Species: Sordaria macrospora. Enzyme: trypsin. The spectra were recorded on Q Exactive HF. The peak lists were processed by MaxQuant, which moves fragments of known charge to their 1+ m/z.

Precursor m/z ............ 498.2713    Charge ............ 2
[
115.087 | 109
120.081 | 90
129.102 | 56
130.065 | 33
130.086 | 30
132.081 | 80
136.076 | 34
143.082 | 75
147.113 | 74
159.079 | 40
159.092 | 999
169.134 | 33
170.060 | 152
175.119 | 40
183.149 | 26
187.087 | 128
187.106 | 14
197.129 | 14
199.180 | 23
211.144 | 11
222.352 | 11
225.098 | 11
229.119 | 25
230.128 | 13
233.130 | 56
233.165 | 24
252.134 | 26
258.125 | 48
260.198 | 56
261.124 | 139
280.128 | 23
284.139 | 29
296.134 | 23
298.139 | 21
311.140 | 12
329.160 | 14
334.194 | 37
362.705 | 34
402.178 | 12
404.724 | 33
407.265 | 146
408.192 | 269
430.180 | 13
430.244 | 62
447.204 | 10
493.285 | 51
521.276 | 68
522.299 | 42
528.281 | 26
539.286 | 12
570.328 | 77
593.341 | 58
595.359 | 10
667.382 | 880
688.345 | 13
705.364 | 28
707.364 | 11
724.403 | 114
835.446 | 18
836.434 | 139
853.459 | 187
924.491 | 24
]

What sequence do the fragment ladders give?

The precursor is at m/z 498.2713, its charge is 2+, and its neutral mass is 994.528 Da.

y ladder from the C-terminus, baseline water + proton = 19.018:
y1 147.113: +128.095 = K
y2 260.198: +113.085 = L/I
y3 407.265: +147.067 = F
y4 570.328: +163.063 = Y
y5 667.382: +97.054 = P
y6 853.459: +186.077 = W
y7 924.491: +71.032 = A
Going from the last y ion to the whole peptide (MH+): 71.04 = A

From a start of one proton (1.007), the b ions read from the N-terminal end:
b2 143.082: +142.075 = a gap consistent with A + A
b3 329.160: +186.078 = W

This spectrum was matched to AAWPYFLK, which has a computed mass of 994.528 Da. Telling L from I takes more than these masses.

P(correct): 99%
Peak annotations: 147.113: y1, 260.198: y2, 407.265: y3, 570.328: y4, 667.382: y5, 334.194: y5^2+, 853.459: y6, 924.491: y7, 143.082: b2, 329.160: b3, 129.102: y1-18, 130.086: y1-17, 836.434: y6-17, 115.087: a2, 230.128: AW-28 internal, 233.130: PY-28 internal, 258.125: AW internal, 261.124: PY internal, 284.139: WP internal, 311.140: YF internal, 408.192: PYF internal, 447.204: WPY internal, 521.276: PYFL internal, 120.081: immonium F, 136.076: immonium Y, 159.092: immonium W